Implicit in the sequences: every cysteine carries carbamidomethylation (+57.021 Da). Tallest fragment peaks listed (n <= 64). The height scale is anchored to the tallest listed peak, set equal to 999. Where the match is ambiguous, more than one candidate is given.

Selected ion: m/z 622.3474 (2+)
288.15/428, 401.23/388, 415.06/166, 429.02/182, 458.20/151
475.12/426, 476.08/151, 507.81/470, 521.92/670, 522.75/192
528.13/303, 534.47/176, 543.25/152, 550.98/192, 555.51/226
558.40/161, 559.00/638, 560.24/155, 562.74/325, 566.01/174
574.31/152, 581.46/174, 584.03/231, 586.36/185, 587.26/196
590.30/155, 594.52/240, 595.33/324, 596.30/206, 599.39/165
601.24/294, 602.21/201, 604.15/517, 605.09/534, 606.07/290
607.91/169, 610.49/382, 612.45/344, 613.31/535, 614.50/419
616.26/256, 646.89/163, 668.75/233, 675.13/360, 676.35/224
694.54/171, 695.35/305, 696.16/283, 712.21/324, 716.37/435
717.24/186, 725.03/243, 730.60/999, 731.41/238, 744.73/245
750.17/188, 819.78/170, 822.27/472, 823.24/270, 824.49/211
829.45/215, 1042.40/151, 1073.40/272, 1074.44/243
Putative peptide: AVDELDSLLLR
Estimated confidence: 99%
Elemental formula: C54H94N14O19
Explained intensity: 18%
Backbone bonds with an ion: 6 of 10
Order not shown by the fragments: A1-V2, D3-E4, S7-L8, L10-R11
Ions assigned:
288.15/428 y2, 401.23/388 y3, 415.06/166 b4, 429.02/182 n/a, 458.20/151 n/a
475.12/426 n/a, 476.08/151 n/a, 507.81/470 n/a, 521.92/670 n/a, 522.75/192 n/a
528.13/303 b5, 534.47/176 n/a, 543.25/152 n/a, 550.98/192 n/a, 555.51/226 n/a
558.40/161 n/a, 559.00/638 n/a, 560.24/155 n/a, 562.74/325 n/a, 566.01/174 n/a
574.31/152 n/a, 581.46/174 n/a, 584.03/231 n/a, 586.36/185 n/a, 587.26/196 n/a
590.30/155 n/a, 594.52/240 n/a, 595.33/324 n/a, 596.30/206 n/a, 599.39/165 n/a
601.24/294 y5, 602.21/201 n/a, 604.15/517 n/a, 605.09/534 n/a, 606.07/290 n/a
607.91/169 n/a, 610.49/382 n/a, 612.45/344 n/a, 613.31/535 parent-H2O++, 614.50/419 n/a
616.26/256 n/a, 646.89/163 n/a, 668.75/233 n/a, 675.13/360 n/a, 676.35/224 n/a
694.54/171 n/a, 695.35/305 n/a, 696.16/283 n/a, 712.21/324 n/a, 716.37/435 y6
717.24/186 y6 iso1, 725.03/243 n/a, 730.60/999 n/a, 731.41/238 n/a, 744.73/245 n/a
750.17/188 n/a, 819.78/170 n/a, 822.27/472 n/a, 823.24/270 n/a, 824.49/211 n/a
829.45/215 y7, 1042.40/151 n/a, 1073.40/272 y9, 1074.44/243 n/a

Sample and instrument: Proteins were subjected to digestion with trypsin. Fragmentation by CID. Expect fragment mass errors of up to 0.5 m/z.